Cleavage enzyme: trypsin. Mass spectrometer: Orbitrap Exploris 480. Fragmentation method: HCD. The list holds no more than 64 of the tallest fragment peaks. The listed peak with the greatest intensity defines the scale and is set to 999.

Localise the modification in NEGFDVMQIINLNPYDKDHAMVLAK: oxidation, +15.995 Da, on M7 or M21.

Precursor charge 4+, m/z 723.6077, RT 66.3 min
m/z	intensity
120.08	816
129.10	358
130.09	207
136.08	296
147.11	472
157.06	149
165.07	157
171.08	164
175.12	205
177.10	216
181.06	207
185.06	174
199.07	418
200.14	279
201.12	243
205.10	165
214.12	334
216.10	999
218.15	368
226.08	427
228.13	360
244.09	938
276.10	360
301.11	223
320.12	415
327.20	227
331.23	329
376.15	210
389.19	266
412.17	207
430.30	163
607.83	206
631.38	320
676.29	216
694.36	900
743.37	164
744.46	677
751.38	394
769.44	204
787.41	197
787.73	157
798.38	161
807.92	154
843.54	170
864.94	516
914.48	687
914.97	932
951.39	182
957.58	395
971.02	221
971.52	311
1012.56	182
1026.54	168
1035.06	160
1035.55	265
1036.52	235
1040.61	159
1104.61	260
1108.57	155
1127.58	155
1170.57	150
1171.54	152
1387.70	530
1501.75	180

y_12^2 at 694.36, y_15^2 at 864.94 and y_12 at 1387.70: consistent with M7, not with M21. The peptide is NEGFDVM[Oxidation]QIINLNPYDKDHAMVLAK, with the modification on M7.

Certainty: 0.99
Fragment matches: 120.08 F immonium, 129.10 y_1-H2O, 130.09 y_1-NH3, 136.08 Y immonium, 147.11 y_1, 177.10 int. GF-CO, 200.14 y_2-H2O, 201.12 y_2-NH3, 205.10 int. GF, 216.10 a_2, 218.15 y_2, 226.08 b_2-H2O, 228.13 int. IN, 244.09 b_2, 276.10 int. M[Oxidation]Q, 301.11 b_3, 320.12 int. GFD, 331.23 y_3, 376.15 int. PYD, 389.19 int. M[Oxidation]QI, 430.30 y_4, 694.36 y_12^2, 751.38 y_13^2, 769.44 y_7, 807.92 y_14^2, 864.94 y_15^2, 1012.56 y_9, 1127.58 y_10, 1387.70 y_12, 1501.75 y_13